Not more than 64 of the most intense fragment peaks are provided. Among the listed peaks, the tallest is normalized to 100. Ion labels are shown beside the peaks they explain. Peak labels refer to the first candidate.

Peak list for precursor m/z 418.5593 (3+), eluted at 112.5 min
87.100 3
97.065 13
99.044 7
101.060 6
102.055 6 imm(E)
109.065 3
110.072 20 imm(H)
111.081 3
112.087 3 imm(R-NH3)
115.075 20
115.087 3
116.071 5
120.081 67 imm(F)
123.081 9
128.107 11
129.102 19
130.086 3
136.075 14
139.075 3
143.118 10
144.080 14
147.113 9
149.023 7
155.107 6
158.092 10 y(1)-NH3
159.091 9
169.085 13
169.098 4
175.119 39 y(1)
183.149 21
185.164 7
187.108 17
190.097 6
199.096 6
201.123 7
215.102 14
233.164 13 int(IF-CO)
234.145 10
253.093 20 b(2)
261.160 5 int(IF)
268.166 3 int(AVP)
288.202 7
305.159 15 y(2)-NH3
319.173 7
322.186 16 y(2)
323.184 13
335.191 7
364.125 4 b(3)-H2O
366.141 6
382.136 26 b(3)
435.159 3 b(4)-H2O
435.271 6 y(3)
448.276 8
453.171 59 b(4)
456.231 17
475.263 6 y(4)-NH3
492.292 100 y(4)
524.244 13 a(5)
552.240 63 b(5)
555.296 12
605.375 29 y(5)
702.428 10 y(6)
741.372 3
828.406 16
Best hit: DHEAVPLGIFR [very strong]
Molecular formula: C57H88N16O16
Precursor mass error: -0.3 ppm
Intensity explained: 59%
From protein: Tubulin polyglutamylase complex subunit 1 (Tpgs1, Q99MS8)
Neutral mass: 1252.656 Da
Residues whose order the peaks leave open: D1-H2

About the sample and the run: Sample: Mus musculus. Digest: trypsin. The measurements were made on Q Exactive Plus.